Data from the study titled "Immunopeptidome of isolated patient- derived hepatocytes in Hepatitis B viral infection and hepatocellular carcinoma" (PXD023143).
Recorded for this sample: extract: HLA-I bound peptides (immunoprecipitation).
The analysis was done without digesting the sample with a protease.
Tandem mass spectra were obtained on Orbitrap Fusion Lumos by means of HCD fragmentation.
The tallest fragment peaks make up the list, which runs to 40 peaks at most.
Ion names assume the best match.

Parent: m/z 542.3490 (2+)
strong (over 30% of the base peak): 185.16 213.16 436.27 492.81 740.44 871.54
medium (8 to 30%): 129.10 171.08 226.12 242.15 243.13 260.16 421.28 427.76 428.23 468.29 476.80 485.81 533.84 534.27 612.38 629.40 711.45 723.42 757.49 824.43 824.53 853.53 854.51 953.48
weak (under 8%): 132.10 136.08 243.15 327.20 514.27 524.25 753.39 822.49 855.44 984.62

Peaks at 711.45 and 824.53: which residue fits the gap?
The peaks are 113.08 apart, matching leucine or isoleucine (L/I) with residue mass 113.08.

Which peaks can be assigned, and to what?
132.10 (y1); 260.16 (y2); 629.40 (y5); 757.49 (y6); 871.54 (y7); 436.27 (y7^2); 984.62 (y8); 492.81 (y8^2); 213.16 (b2); 327.20 (b3); 711.45 (b6); 824.53 (b7); 476.80 (b8^2); 242.15 (y2-18); 243.13 (y2-17); 854.51 (y7-17); 427.76 (y7-17^2); 468.29 (b8-17^2); 185.16 (a2); 533.84 (precursor-17^2); 243.15 (int(NK))

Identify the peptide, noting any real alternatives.
VINKKQLQL (prob. 99%)

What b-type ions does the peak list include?
b2, b3, b6, b7 and b8.

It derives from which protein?
NEDD8 ultimate buster 1 (NUB1, Q9Y5A7), residues 130 to 138.

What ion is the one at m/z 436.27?
The signal at m/z 436.27 corresponds to y7^2, namely the last 7 residues (NKKQLQL), charge 2+.